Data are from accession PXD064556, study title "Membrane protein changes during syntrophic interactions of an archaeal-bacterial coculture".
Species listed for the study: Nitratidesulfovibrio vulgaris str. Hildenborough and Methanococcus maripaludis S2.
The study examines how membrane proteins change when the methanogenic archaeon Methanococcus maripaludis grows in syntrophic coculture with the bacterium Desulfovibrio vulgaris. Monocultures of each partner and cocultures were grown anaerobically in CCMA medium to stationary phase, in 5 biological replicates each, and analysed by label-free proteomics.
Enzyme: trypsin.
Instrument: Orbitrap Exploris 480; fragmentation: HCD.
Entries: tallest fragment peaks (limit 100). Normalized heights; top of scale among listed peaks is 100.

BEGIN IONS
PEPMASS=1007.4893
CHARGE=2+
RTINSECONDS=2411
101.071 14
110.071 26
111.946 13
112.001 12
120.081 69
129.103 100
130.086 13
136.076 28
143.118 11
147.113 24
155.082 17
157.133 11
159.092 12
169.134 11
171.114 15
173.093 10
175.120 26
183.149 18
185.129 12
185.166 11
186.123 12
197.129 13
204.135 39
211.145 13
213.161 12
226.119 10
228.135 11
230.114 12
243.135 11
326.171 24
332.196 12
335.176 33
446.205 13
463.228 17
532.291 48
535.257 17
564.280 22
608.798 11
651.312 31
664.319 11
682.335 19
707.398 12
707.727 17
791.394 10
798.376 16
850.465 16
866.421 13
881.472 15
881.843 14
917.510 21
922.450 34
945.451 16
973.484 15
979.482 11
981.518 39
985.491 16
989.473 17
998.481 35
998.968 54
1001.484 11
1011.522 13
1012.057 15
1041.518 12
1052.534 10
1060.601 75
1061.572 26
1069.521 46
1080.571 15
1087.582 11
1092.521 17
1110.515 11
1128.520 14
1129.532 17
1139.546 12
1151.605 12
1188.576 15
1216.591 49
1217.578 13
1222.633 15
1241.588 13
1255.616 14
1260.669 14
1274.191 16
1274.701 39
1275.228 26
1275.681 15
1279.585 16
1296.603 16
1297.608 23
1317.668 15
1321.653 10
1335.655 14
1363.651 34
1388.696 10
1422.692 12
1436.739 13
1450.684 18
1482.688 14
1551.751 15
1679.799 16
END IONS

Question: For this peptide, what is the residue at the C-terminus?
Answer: It is lysine (K).

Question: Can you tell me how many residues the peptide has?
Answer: The peptide is 17 residues long.

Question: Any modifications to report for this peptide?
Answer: The answer is no.

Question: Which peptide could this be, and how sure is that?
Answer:
1. RFIDTTGMFFFSTQMGK: secure, 99%

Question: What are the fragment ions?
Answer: {"147.113": "y1+", "204.135": "y2+", "335.176": "y3+", "463.228": "y4+", "564.280": "y5+", "651.312": "y6+", "798.376": "y7+", "945.451": "y8+", "1092.521": "y9+", "1482.688": "y13+", "532.291": "b4+", "791.394": "b7+", "922.450": "b8+", "1069.521": "b9+", "535.257": "b9++", "1216.591": "b10+", "608.798": "b10++", "1363.651": "b11+", "682.335": "b11++", "1450.684": "b12+", "1551.751": "b13+", "1679.799": "b14+", "129.103": "y1-H2O+", "130.086": "y1-NH3+", "186.123": "y2-H2O+", "446.205": "y4-NH3+", "1041.518": "a9+", "1335.655": "a11+", "1422.692": "a12+", "998.481": "precursor-H2O++", "998.968": "precursor-NH3++", "101.071": "immonium Q", "120.081": "immonium F"}

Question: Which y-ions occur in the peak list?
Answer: y1, y2, y3, y4, y5, y6, y7, y8, y9 and y13.

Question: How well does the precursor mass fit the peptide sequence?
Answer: A theoretical m/z of 1007.4817 puts the error at +7.5 ppm.

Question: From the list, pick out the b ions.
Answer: b4, b7, b8, b9, b10, b11, b12, b13 and b14.

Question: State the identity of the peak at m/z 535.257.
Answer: The peak at m/z 535.257 is b9++: the first 9 residues (RFIDTTGMF), charge 2+.